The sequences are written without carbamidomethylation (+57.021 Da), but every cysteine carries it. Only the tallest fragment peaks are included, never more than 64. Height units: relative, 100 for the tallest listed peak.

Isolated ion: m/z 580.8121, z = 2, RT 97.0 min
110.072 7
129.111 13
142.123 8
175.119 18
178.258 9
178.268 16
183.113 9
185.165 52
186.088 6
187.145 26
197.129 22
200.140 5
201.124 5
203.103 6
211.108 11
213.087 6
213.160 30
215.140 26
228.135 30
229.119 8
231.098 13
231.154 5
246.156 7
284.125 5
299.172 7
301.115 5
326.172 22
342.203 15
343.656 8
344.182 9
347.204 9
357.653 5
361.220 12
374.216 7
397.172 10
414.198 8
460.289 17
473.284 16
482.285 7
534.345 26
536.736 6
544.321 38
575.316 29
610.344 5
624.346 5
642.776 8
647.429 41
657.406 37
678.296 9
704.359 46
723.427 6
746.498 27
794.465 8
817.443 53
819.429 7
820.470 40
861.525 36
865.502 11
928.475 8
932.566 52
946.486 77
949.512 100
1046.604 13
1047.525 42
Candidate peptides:
1. ITELEDLTAR, 99%
PTMs: none | Molecular formula: C49H85N13O19 | Precursor error: +1.0 ppm | Intensity explained: 33% | Cleavages seen: 9 of 9 | Organism: Rhizobium etli
Interpreted peaks: y1 at 175.119 | a2 at 187.145 | b2-H2O at 197.129 | b2 at 215.140 | y2 at 246.156 | b3-H2O at 326.172 | b3 at 344.182 | y3 at 347.204 | y4 at 460.289 | y5 at 575.316 | y6 at 704.359 | y7 at 817.443 | y8-H2O at 928.475 | y8 at 946.486 | y9 at 1047.525

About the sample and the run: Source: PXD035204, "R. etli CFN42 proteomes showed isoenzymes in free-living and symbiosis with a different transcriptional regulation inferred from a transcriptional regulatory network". Source species: Rhizobium etli CFN 42. The sample: strain: CFN42; material: free-living cells; setting: free-living culture; time: 6 h growth; medium: minimal medium with ammonium chloride and succinate. Enzyme: trypsin. MS/MS on LTQ, fragmentation by HCD.